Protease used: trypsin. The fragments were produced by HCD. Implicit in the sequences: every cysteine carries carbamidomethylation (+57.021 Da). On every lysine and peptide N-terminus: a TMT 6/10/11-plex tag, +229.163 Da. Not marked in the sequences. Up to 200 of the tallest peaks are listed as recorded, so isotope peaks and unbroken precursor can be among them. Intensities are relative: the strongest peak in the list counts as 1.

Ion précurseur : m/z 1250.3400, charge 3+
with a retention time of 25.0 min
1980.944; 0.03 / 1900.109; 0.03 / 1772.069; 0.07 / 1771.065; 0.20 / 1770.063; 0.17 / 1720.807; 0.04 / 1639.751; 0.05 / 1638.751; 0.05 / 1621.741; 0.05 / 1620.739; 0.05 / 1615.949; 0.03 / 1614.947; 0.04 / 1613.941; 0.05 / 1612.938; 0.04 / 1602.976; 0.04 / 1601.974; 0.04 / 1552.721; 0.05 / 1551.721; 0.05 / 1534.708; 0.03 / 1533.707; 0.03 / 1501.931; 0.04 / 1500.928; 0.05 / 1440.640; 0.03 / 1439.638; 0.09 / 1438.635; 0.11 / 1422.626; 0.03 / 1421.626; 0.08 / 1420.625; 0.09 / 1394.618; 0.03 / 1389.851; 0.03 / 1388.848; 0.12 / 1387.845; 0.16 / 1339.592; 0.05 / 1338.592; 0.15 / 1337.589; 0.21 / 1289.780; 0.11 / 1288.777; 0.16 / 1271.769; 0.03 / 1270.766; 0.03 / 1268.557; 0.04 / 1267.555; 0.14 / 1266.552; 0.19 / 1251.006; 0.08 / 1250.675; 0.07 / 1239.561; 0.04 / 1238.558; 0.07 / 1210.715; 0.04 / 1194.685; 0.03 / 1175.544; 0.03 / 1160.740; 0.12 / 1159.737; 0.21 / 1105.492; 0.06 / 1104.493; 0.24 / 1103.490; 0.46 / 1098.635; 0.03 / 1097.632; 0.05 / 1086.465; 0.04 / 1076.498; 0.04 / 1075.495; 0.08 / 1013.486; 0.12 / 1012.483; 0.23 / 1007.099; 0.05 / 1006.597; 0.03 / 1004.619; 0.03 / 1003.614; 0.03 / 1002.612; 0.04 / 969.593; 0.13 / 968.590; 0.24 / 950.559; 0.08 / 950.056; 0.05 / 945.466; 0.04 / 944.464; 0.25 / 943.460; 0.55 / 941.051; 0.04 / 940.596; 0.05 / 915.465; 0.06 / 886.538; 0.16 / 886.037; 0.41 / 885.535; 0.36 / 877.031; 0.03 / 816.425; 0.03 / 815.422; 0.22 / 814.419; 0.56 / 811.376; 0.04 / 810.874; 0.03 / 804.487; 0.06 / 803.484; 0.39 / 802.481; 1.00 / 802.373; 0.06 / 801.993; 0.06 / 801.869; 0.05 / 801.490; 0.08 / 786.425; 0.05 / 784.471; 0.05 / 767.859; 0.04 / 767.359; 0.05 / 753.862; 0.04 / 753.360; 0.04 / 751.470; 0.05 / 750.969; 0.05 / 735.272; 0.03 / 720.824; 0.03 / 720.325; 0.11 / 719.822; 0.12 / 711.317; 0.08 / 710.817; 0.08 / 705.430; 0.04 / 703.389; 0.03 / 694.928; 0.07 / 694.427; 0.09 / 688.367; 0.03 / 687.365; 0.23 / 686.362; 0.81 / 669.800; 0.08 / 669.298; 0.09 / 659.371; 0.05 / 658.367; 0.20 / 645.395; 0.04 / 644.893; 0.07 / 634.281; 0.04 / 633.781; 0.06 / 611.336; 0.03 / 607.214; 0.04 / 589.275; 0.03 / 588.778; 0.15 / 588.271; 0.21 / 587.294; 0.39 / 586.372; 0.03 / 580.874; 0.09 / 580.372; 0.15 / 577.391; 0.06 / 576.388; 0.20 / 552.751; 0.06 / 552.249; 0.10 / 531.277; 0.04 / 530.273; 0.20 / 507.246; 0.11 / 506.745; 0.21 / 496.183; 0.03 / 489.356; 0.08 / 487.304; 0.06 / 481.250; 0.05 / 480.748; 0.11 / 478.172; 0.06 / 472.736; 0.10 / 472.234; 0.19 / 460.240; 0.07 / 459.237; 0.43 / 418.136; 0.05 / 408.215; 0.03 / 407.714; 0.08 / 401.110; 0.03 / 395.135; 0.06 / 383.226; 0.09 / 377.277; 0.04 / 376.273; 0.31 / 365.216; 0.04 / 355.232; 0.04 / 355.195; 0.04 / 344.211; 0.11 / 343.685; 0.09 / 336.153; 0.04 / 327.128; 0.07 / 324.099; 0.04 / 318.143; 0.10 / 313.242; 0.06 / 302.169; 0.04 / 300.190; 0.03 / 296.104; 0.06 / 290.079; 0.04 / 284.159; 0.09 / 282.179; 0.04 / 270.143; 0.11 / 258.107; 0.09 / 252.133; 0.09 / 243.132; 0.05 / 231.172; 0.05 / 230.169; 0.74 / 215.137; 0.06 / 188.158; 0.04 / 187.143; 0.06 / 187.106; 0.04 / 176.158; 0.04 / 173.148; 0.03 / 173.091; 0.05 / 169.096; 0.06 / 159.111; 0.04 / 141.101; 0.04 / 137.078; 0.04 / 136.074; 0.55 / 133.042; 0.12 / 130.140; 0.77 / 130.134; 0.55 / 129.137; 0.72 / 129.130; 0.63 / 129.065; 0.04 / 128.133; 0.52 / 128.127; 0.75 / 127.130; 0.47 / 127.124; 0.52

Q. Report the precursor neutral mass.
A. Using (m/z − 1.00728) × 3, the mass is 3747.998 Da.

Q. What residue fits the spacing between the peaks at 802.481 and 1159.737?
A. It works out to 357.256, which fits lysine (K) with a TMT 6/10/11-plex tag (residue mass 357.258).

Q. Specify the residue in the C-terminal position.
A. K, lysine.

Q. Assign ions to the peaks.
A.
- tag reporter, 127.124
- tag reporter, 127.130
- tag reporter, 128.127
- tag reporter, 128.133
- internal-AG, 129.065
- tag reporter, 129.130
- tag reporter, 129.137
- tag reporter, 130.134
- tag reporter, 130.140
- imm C(cam), 133.042
- imm Y, 136.074
- imm Y 13C, 137.078
- internal-PA-CO, 141.101
- internal-SV-CO, 159.111
- internal-PA, 169.096
- internal-AT, 173.091
- internal-SV, 187.106
- internal-TL-CO, 187.143
- internal-TL, 215.137
- cleaved tag, 230.169
- cleaved tag 13C, 231.172
- internal-LE, 243.132
- internal-PAT-H2O, 252.133
- internal-QE, 258.107
- internal-PAT, 270.143
- internal-LSV-H2O, 282.179
- internal-TLS-H2O, 284.159
- internal-EC, 290.079
- internal-CY-CO, 296.104
- internal-LSV, 300.190
- internal-TLS, 302.169
- internal-YAT-H2O, 318.143
- internal-CY, 324.099
- internal-YAT, 336.153
- b1, 344.211
- y1, 376.273
- y1 13C, 377.277
- internal-PATI, 383.226
- internal-CYA, 395.135
- internal-QEC, 418.136
- b2, 459.237
- b2 13C, 460.240
- internal-EK, 487.304
- y2, 489.356
- internal-CYAT, 496.183
- b3, 530.273
- b3 13C, 531.277
- y3, 576.388
- y3 13C, 577.391
- y6 2+, 580.372
- y6 2+ 13C, 580.874
- internal-VEK, 586.372
- b4, 587.294
- internal-PATIVE, 611.336
- y7 2+, 644.893
- y7 2+ 13C, 645.395
- a5, 658.367
- a5 13C, 659.371
- b5, 686.362
- b5 13C, 687.365
- b5 13C2, 688.367
- y8 2+, 694.427
- y8 2+ 13C, 694.928
- y4, 705.430
- y9 2+, 750.969
- y9 2+ 13C, 751.470
- y5-H2O, 784.471
- a6, 786.425
- y10 2+, 801.490
- y10 2+ 13C, 801.993
- y5, 802.481
- y5 13C, 803.484
- y5 13C2, 804.487
- b6, 814.419
- b6 13C, 815.422
- b6 13C2, 816.425
- y12 2+, 885.535
- y12 2+ 13C, 886.037
- y12 2+ 13C2, 886.538
- a7, 915.465
- y13-H2O 2+, 941.051
- b7, 943.460
- b7 13C, 944.464
- b7 13C2, 945.466
- y13 2+, 950.056
- y13 2+ 13C, 950.559
- y14 2+, 1006.597
- y14 2+ 13C, 1007.099
- a8, 1075.495
- a8 13C, 1076.498
- b8-NH3, 1086.465
- b8, 1103.490
- b8 13C, 1104.493
- b8 13C2, 1105.492
- y6, 1159.737
- y6 13C, 1160.740
- a9, 1238.558
- a9 13C, 1239.561
- b9, 1266.552
- b9 13C, 1267.555
- b9 13C2, 1268.557
- y7-H2O, 1270.766
- y7-H2O 13C, 1271.769
- y7, 1288.777
- y7 13C, 1289.780
- b10, 1337.589
- b10 13C, 1338.592
- b10 13C2, 1339.592
- y8, 1387.845
- y8 13C, 1388.848
- y8 13C2, 1389.851
- b11-H2O, 1420.625
- b11-H2O 13C, 1421.626
- b11-H2O 13C2, 1422.626
- b11, 1438.635
- b11 13C, 1439.638
- b11 13C2, 1440.640
- y9, 1500.928
- y9 13C, 1501.931
- b12-H2O, 1533.707
- b12-H2O 13C, 1534.708
- b12, 1551.721
- b12 13C, 1552.721
- y10, 1601.974
- y10 13C, 1602.976
- b13-H2O, 1620.739
- b13-H2O 13C, 1621.741
- b13, 1638.751
- b13 13C, 1639.751
- y12, 1770.063
- y12 13C, 1771.065
- y12 13C2, 1772.069

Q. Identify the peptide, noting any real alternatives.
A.
1. NDAGVQECYATLSVLEPATIVEKPESIK | 0.99

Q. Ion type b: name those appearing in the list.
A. b1, b2, b3, b4, b5, b6, b7, b8, b9, b10, b11, b12 and b13.

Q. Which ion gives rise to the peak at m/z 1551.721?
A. The peak at m/z 1551.721 is assigned to b12, which represents the first 12 residues (NDAGVQECYATL), charge 1+.

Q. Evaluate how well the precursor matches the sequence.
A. m/z (calc) = 1250.3477; error = -6.2 ppm.